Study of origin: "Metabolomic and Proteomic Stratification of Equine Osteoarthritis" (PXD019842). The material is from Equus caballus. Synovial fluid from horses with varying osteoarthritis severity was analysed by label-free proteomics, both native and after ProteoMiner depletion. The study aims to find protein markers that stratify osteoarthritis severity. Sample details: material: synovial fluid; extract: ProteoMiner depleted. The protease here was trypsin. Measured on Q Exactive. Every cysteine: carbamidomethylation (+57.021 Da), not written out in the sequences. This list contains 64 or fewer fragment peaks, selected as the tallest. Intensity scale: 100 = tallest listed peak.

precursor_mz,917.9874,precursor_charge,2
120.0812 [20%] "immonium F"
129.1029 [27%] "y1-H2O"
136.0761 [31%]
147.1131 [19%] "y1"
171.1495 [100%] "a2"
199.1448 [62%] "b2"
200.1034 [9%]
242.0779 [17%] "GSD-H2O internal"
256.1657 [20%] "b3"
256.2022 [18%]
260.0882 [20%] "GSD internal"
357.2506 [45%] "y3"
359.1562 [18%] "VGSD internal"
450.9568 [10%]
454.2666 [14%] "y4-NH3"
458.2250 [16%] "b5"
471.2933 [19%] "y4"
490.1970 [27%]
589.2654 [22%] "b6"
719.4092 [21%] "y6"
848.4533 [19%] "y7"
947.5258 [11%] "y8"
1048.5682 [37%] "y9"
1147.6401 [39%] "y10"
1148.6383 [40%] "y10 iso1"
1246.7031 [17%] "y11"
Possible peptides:
1. VVGSDMVVTVEFTNPLK (confidence 0.99)
Mass error: +3.1 ppm
From protein: Coagulation factor XIII A chain (F13A1, F6UZI2)
Location: 642-658
Order not shown by the fragments: S4-D5, F12-T13, P15-L16